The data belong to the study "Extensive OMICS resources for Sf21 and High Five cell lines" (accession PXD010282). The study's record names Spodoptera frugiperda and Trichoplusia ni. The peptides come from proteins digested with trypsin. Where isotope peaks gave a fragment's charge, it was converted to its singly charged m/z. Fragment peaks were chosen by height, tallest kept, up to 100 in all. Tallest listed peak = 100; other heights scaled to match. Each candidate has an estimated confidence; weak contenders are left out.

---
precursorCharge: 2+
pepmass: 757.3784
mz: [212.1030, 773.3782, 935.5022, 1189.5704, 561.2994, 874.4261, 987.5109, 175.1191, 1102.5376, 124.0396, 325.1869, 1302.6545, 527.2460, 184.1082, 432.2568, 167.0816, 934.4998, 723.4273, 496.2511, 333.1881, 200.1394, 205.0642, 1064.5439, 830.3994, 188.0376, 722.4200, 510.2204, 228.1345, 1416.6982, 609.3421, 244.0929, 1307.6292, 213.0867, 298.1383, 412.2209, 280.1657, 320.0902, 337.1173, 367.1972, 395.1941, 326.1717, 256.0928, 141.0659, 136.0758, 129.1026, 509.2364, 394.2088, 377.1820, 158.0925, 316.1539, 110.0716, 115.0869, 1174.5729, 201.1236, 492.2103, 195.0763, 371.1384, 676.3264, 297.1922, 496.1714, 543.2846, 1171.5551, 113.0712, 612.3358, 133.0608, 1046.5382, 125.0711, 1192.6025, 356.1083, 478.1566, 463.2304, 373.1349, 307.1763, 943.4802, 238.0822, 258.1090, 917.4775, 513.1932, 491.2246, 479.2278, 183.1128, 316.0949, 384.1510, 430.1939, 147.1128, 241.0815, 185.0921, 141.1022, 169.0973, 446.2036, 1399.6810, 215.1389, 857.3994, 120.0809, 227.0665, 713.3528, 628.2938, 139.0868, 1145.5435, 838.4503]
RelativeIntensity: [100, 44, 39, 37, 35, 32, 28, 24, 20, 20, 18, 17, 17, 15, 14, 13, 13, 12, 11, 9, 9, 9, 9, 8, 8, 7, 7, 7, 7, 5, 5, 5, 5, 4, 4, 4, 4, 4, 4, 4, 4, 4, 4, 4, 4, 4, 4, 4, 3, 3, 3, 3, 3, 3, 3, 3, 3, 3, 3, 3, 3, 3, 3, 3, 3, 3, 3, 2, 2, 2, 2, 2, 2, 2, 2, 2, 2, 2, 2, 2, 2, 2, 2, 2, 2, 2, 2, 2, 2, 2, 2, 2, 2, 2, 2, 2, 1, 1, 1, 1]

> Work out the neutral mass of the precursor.
With 1.00728 as the proton mass, (m/z − 1.00728) × 2 = 1512.742 Da.

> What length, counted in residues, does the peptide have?
Residues: 14.

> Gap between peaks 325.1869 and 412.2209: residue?
Peak-to-peak difference 87.0340; matches serine (S), residue mass 87.0320.

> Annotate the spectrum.
158.0925 = y1-NH3; 175.1191 = y1; 183.1128 = int. LS-H2O; 184.1082 = a2; 185.0921 = int. PD-CO; 195.0763 = b2-NH3; 200.1394 = int. NL-CO; 201.1236 = int. LS; 212.1030 = b2; 213.0867 = int. PD; 215.1389 = int. IT; 228.1345 = int. NL; 297.1922 = a3; 307.1763 = b3-H2O; 325.1869 = b3; 394.2088 = b4-H2O; 395.1941 = b4-NH3; 412.2209 = b4; 430.1939 = int. NLSD; 432.2568 = y4; 509.2364 = b5-H2O; 510.2204 = b5-NH3; 527.2460 = b5; 543.2846 = y5-H2O; 561.2994 = y5; 676.3264 = y6; 773.3782 = y7; 857.3994 = y8-NH3; 874.4261 = y8; 987.5109 = y9; 1102.5376 = y10; 1171.5551 = y11-H2O; 1189.5704 = y11; 1302.6545 = y12; 1399.6810 = y13-NH3; 1416.6982 = y13

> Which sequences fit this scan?
PNLSDITPDEGTVR [0.99]

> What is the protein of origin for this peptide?
SFRICE_015414 (SFRICE_015414, A0A2H1VVD7, Spodoptera frugiperda), residues 1135 to 1148 (not unique: other genes encoding it, 2).

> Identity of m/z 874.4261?
m/z 874.4261: y8, the last 8 residues (TPDEGTVR), charge 1+.

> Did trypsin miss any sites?
None.